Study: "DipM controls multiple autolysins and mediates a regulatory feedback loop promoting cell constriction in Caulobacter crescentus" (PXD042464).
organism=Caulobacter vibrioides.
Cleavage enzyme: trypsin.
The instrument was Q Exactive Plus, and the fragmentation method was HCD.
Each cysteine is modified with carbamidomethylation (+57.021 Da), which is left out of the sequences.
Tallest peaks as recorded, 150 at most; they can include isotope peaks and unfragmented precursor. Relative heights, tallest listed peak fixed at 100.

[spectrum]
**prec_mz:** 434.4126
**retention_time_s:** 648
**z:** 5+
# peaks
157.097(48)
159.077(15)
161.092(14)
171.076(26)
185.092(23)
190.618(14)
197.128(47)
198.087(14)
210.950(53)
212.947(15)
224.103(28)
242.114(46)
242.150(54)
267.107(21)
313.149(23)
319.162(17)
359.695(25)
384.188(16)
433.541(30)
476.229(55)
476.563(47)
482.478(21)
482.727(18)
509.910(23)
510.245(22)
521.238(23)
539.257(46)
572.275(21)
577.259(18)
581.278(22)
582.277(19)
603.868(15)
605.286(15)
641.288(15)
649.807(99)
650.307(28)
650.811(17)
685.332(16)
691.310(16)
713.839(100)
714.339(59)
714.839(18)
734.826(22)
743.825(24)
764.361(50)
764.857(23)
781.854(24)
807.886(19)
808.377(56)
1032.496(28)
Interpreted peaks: y3+ +GDK at 319.162 | y6++ +KRD at 359.695 | y9+ +ANE at 1032.496 | y10++ +E at 581.278 | y11++ +H at 649.807 | y12++ +A at 685.332 | y13++ +G at 713.839 | y13+++ at 476.229 | y14++ +T at 764.361 | y14+++ at 509.910 | y15++ +S at 807.886 | b3+ +AAV at 242.150 | y5-H2O+ at 572.275 | y11-NH3++ at 641.288 | PS-CO internal at 157.097 | AS internal at 159.077 | PS internal at 185.092 | VP internal at 197.128 | PSG-H2O internal at 224.103 | PSG internal at 242.114 | HE internal at 267.107 | PSGA internal at 313.149 | y13+++ 13C at 476.563 | y14+++ 13C at 510.245 | y11++ 13C at 650.307 | y11++ 13C2 at 650.811 | y13++ 13C at 714.339 | y13++ 13C2 at 714.839 | y14++ 13C at 764.857
Sequence: AAVPSGASTGAHEANEKRDGDK
Estimated probability: 90%
PTMs: none
Bonds covered: 10 of 21
Measured neutral mass: 2167.027 Da
Stretches of unproven order: A1-V3, P4-A7, A14-E16, K17-D19, G20-K22